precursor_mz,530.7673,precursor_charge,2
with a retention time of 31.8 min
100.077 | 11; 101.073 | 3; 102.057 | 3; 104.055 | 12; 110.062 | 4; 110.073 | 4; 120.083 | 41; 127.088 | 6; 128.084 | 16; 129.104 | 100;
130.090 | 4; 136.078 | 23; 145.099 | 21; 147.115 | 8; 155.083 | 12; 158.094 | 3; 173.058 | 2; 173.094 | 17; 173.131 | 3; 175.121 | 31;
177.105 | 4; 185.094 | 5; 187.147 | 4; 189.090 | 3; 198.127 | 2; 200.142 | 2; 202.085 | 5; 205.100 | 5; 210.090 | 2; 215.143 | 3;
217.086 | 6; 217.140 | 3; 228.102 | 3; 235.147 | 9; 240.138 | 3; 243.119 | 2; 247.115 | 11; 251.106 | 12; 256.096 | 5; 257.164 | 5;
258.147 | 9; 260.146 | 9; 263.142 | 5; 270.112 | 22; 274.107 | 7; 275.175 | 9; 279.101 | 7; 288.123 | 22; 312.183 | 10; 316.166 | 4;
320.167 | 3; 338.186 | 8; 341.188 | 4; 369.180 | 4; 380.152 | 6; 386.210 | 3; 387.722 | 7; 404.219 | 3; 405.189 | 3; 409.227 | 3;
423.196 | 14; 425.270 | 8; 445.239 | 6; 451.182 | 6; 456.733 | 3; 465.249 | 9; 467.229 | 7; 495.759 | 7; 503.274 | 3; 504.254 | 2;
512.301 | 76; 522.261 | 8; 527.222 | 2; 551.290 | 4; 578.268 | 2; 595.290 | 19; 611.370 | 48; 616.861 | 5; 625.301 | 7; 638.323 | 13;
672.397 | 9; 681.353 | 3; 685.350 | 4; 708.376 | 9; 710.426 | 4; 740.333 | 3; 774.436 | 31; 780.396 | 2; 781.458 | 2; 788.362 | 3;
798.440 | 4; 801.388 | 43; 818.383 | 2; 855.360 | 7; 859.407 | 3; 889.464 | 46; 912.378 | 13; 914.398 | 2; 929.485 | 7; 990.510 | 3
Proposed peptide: MKYSFEQK - 0.99
PTMs: none | Molecular formula: C48H73N11O14S | Mass error: +13.3 ppm | Intensity explained: 32% | Bond coverage: 7 of 7 | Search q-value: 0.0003 | Order not shown by the fragments: none
Peak identities: 129.10: y1-H2O | 801.39: y6 | 120.08: imm(F) | 136.08: imm(Y) | 638.32: y5 | 104.06: imm(M) | 247.12: b4-NH3++ | 260.15: b2 | 258.15: y2-NH3 | 465.25: y7++ | 275.18: y2 | 147.12: y1 | 929.49: y7 | 257.16: y2-H2O | 551.29: y4 | 130.09: y1-NH3 | 101.07: imm(Q) | 386.21: y3-H2O | 102.06: imm(E) | 404.22: y3 | 456.73: y7-NH3++ | 243.12: b2-NH3
Probable co-eluting peptide: ATDYVSIHR, charge 2, m/z 531.28; its peaks: 173.09: b2 | 175.12: y1 | 288.12: b3 | 312.18: y2 | 425.27: y3 | 512.30: y4 | 611.37: y5 | 774.44: y6 | 889.46: y7 | 990.51: y8

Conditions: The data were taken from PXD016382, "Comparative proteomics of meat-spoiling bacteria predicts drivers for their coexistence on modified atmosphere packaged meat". Experimental condition: material: bacterial cells; medium: meat simulation medium; time: exponential growth phase. Digest: trypsin. The instrument in this experiment was Q Exactive HF-X; ions were fragmented by HCD.